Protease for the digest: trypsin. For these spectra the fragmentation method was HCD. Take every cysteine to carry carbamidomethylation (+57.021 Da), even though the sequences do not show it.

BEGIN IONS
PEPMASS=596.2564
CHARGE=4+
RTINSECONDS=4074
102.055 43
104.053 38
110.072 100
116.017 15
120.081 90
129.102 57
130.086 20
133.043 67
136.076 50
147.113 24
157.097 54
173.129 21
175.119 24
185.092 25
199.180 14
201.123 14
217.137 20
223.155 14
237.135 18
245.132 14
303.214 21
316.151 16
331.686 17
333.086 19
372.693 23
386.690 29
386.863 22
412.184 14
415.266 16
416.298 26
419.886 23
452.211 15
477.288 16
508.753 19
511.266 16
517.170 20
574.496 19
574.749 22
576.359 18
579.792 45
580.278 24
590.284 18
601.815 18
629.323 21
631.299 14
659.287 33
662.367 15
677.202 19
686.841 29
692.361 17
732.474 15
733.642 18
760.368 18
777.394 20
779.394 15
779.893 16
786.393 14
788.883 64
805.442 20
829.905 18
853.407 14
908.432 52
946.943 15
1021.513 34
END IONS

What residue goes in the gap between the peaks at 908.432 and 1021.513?
Taking the difference yields 113.081, in agreement with leucine or isoleucine (L/I), residue mass 113.084.

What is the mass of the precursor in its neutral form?
(m/z − 1.00728) × 4 = 2380.996 Da.

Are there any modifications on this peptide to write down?
The answer is no.

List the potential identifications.
SPCGDCEGFDVHIMDDMIKR
Estimated confidence: 99%
Alternatives: none

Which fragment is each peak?
102.055: imm(E), 104.053: imm(M), 110.072: imm(H), 120.081: imm(F), 133.043: imm(C(cam)), 157.097: a2, 175.119: y1, 185.092: b2, 217.137: int(IM-CO), 237.135: int(VH), 245.132: int(IM), 303.214: y2, 331.686: y5++, 333.086: int(CGD), 386.863: y9+++, 416.298: y3, 419.886: y10+++, 511.266: y8++, 517.170: b5, 574.496: y19++++, 574.749: y19++++ isotope, 579.792: y9++, 629.323: y10++, 662.367: y5, 677.202: b6, 686.841: y11++, 760.368: y12++, 777.394: y6, 788.883: y13++, 853.407: y14++, 908.432: y7, 1021.513: y8